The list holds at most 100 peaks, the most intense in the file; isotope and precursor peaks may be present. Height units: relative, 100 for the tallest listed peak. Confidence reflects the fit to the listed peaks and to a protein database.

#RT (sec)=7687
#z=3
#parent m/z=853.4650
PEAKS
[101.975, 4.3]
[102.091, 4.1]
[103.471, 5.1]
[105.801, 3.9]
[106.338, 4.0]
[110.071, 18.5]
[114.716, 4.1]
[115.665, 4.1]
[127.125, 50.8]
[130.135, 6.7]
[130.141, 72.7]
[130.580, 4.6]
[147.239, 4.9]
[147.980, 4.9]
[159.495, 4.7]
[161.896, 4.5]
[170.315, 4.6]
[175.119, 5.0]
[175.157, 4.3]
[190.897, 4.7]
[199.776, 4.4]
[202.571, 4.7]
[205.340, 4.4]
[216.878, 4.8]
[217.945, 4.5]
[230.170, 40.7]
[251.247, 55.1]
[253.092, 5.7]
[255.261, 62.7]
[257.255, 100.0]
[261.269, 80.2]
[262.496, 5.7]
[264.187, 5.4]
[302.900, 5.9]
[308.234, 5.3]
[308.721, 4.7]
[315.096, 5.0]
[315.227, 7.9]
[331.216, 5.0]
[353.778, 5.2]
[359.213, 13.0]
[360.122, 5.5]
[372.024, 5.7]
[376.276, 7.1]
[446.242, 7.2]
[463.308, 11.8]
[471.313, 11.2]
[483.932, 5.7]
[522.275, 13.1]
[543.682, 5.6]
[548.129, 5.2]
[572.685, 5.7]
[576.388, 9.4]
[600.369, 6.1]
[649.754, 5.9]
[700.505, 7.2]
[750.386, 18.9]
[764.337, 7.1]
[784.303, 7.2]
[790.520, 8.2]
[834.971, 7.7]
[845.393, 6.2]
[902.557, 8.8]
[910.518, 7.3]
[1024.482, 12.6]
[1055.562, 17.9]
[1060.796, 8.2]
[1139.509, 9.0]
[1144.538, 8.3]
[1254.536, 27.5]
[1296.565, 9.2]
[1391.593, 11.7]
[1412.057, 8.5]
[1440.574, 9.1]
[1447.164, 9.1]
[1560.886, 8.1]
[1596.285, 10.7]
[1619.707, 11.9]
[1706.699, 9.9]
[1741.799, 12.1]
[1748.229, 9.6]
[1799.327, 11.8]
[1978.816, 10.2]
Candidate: [+229.1629]-EYLDSTDENDK[+229.1629]TILSK[+229.1629]
Match probability: 90%
Close rivals: n/a
Modified residues: a TMT 6/10/11-plex tag on the N-terminus, a TMT 6/10/11-plex tag on K11 and a TMT 6/10/11-plex tag on K16
Error: +0.0 ppm
Explained intensity: 25%
Cleavages seen: 8 of 15
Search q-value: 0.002
Protein's organism: Mytilus galloprovincialis
Residues whose order the peaks leave open: L3-D4, S5-N9, D10-K11, T12-I13
Identified fragments: y1 (376.28) | y2 (463.31) | y3 (576.39) | y5 (790.52) | b1 (359.21) | b2 (522.28) | b4 (750.39) | b9 (1296.57) | a1 (331.22) | tag ion (230.17) | reporter ion (127.13) | reporter ion (130.14) | reporter ion (130.14)
Likely co-fragmented peptide: [+229.1629]-LQQNQVDIHDDFIQSC[+57.0215]VDR [z=3] - y1 (175.12) | b2 (471.31) | y6 (764.34) | y8 (1024.48) | b7 (1055.56) | y9 (1139.51) | y10 (1254.54) | y11 (1391.59) | y13 (1619.71)

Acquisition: Sample organism: Mytilus galloprovincialis. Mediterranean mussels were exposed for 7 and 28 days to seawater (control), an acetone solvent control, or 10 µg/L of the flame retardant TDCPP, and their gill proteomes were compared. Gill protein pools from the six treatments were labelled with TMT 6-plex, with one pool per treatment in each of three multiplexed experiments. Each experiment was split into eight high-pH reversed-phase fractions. The sample: run type: fraction series; material: gills; mixed conditions: control, solvent control (acetone) and TDCPP 10 µg/L at 7 and 28 days; extract: high pH reversed-phase peptide fraction; fraction: fraction 3. Enzyme: trypsin. Source instrument: LTQ Orbitrap Elite.